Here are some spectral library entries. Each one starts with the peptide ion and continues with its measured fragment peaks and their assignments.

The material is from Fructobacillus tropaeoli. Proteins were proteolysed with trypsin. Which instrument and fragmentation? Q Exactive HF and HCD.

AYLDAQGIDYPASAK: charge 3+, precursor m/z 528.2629
56.050 : 32
69.070 : 54
70.066 : 204 (imm P)
72.081 : 323
74.060 : 38 (y1++)
84.045 : 212 (imm Q-NH3)
84.081 : 50 (imm K-NH3)
86.097 : 999 (imm L/I)
88.040 : 24 (imm D)
101.071 : 101 (imm Q)
102.055 : 34
104.053 : 34
120.081 : 52
129.066 : 29
129.102 : 79 (y1-H2O)
130.087 : 25 (y1-NH3)
136.076 : 545 (imm Y)
141.102 : 22 (int(PA-CO))
143.118 : 101 (int(GI-CO))
147.113 : 81 (y1)
159.076 : 37 (int(AS))
169.097 : 38 (int(PA))
171.113 : 41 (int(GI))
171.149 : 103
175.090 : 20
175.119 : 21
187.071 : 43 (int(DA))
197.128 : 29
199.144 : 62
200.103 : 43 (int(AQ))
201.123 : 52 (y2-NH3)
207.112 : 319 (a2)
214.155 : 23
215.139 : 34
218.150 : 32 (y2)
229.118 : 89 (int(LD))
233.131 : 23
235.107 : 155 (b2)
238.119 : 24 (int(PAS-H2O))
243.133 : 34
249.160 : 19
251.102 : 76 (int(DY-CO))
256.129 : 50 (int(PAS))
258.108 : 20
279.098 : 19 (int(DY))
286.138 : 31 (int(GID))
299.170 : 28 (int(QGI))
300.155 : 41 (int(LDA))
303.718 : 22
305.182 : 95 (y3)
309.156 : 36
315.130 : 24 (int(DAQ))
327.165 : 36 (int(PASA))
353.182 : 24
372.150 : 26 (int(DAQG))
376.219 : 43 (y4)
392.182 : 26 (int(YLD))
397.168 : 25
455.258 : 27 (y5-H2O)
463.218 : 41 (b4)
473.271 : 303 (y5)
534.256 : 23 (b5)
636.335 : 79 (y6)
751.362 : 73 (y7)
Probability: 99%